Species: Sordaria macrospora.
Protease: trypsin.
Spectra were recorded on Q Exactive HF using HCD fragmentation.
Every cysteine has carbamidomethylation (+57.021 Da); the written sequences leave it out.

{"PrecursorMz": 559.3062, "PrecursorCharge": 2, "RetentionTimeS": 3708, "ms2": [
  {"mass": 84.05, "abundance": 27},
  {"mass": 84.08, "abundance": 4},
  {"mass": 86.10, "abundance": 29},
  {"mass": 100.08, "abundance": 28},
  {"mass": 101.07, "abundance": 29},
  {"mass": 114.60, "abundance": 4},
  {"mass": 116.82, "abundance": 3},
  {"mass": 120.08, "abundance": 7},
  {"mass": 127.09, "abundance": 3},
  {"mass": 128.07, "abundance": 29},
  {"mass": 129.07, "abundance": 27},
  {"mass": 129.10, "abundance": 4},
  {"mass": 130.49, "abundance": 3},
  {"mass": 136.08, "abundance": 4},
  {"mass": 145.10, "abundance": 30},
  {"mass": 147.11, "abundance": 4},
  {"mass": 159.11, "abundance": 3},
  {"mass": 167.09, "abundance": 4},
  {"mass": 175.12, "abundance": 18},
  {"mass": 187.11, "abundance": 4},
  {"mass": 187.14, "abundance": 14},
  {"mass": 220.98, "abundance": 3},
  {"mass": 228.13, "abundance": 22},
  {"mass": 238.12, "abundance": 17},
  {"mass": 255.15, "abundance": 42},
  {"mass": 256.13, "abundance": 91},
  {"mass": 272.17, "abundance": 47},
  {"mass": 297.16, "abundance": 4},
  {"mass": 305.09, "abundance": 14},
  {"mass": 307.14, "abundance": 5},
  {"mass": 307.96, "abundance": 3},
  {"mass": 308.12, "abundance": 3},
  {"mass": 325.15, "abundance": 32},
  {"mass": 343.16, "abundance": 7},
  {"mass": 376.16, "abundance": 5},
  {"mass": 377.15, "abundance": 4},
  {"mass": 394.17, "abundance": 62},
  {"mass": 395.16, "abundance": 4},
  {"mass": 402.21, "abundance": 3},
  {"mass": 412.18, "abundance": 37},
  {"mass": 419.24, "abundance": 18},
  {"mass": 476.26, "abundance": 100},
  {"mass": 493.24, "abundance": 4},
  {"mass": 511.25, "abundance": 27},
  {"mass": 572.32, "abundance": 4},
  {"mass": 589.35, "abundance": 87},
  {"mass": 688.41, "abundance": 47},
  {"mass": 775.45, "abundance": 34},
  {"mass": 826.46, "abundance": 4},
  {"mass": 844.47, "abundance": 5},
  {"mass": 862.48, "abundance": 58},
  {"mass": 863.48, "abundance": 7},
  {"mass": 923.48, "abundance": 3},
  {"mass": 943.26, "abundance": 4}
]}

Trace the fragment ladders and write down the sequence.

With a charge of 2+, the precursor at m/z 559.3062 amounts to 1116.598 Da as a neutral molecule.

y series from the C-terminal end, starting value H2O + H+ (19.018):
y1 175.12: +156.10 = R
y2 272.17: +97.05 = P
y3 419.24: +147.07 = F
y4 476.26: +57.02 = G
y5 589.35: +113.09 = L/I
y6 688.41: +99.06 = V
y7 775.45: +87.04 = S
y8 862.48: +87.03 = S
Subtracting the last y ion from MH+: 255.13 = unidentified residues

b ions, from the N-terminus, starting at a proton (1.007):
b1 128.07: +127.06 = V with the terminal +27.99
b2 256.13: +128.06 = Q
b3 343.16: +87.03 = S

The match is the peptide [+27.9949]-VQSSVLGFPR. Its calculated mass is 1116.593 Da. These steps cannot tell L from I.

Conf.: 90%
Peaks accounted for:
| m/z | ion |
|---|---|
| 84.05 | imm Q-NH3 |
| 86.10 | imm L/I |
| 100.08 | a1 |
| 101.07 | imm Q |
| 120.08 | imm F |
| 128.07 | b1 |
| 159.11 | int(SV-CO) |
| 175.12 | y1 |
| 187.11 | int(SV) |
| 228.13 | a2 |
| 238.12 | b2-H2O |
| 255.15 | y2-NH3 |
| 256.13 | b2 |
| 272.17 | y2 |
| 325.15 | b3-H2O |
| 343.16 | b3 |
| 402.21 | y3-NH3 |
| 412.18 | b4-H2O |
| 419.24 | y3 |
| 476.26 | y4 |
| 511.25 | b5-H2O |
| 572.32 | y5-NH3 |
| 589.35 | y5 |
| 688.41 | y6 |
| 775.45 | y7 |
| 844.47 | y8-H2O |
| 862.48 | y8 |